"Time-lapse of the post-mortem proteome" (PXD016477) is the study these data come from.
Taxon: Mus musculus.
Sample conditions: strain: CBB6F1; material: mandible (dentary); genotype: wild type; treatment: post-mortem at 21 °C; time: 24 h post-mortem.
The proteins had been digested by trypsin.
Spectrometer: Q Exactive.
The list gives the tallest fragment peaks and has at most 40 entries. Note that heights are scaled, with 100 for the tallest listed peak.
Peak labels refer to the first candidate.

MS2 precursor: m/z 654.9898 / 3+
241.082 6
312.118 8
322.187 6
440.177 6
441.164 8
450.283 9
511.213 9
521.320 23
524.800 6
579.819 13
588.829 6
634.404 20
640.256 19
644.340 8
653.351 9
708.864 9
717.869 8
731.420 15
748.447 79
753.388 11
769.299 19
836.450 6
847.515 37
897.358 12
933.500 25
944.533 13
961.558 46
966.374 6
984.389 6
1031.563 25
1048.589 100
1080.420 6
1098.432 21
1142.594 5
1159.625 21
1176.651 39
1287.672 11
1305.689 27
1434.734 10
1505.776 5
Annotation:
322.187  y2 +FR
450.283  y3 +K
521.320  y4 +A
634.404  y5 +L
748.447  y6 +N
847.515  y7 +V
961.558  y8 +N
1048.589  y9 +S
524.800  y9^2+
1176.651  y10 +Q
588.829  y10^2+
1305.689  y11 +E
653.351  y11^2+
1434.734  y12 +E
717.869  y12^2+
1505.776  y13 +A
753.388  y13^2+
731.420  y6-NH3
944.533  y8-NH3
1031.563  y9-NH3
1159.625  y10-NH3
579.819  y10-H2O^2+
1287.672  y11-H2O
644.340  y11-H2O^2+
708.864  y12-H2O^2+
312.118  b3-NH3
440.177  b4-H2O
441.164  b4-NH3
511.213  b5-H2O
640.256  b6-H2O
769.299  b7-H2O
897.358  b8-H2O
984.389  b9-H2O
1098.432  b10-H2O
Candidate: QAEEAEEQSNVNLAKFR
Confidence: 0.99
Modifications: none; Elemental formula: C82H131N25O31; Calculated mass: 1961.9443 Da; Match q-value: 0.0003; Measured neutral mass: 1961.948 Da